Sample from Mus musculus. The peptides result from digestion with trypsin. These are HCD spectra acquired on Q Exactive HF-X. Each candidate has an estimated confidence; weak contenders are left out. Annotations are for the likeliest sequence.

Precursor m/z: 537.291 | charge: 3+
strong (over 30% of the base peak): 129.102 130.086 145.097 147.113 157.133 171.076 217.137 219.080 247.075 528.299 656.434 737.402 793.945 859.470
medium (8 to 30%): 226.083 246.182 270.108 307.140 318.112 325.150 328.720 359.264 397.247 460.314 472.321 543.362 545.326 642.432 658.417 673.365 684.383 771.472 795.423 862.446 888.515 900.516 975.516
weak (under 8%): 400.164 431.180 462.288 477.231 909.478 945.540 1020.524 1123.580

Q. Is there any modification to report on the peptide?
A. No.

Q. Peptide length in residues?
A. Peptide length = 14 residues.

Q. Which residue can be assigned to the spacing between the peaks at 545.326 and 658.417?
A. Difference 113.091, in line with leucine or isoleucine (L/I) (residue mass 113.084).

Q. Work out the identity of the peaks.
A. 147.113 y1 | 246.182 y2 | 359.264 y3 | 545.326 y5 | 658.417 y6 | 462.288 y8^2 | 684.383 y12^2 | 129.102 y1-H2O | 130.086 y1-NH3 | 528.299 y5-NH3 | 226.083 b2-NH3

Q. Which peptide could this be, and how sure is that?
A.
* NQDDLTHKLADIVK | firm, 99%
Probably co-isolated: TAEEVAALIR (2+), giving 431.180 b4 | 543.362 y5 | 642.432 y6 | 771.472 y7 | 900.516 y8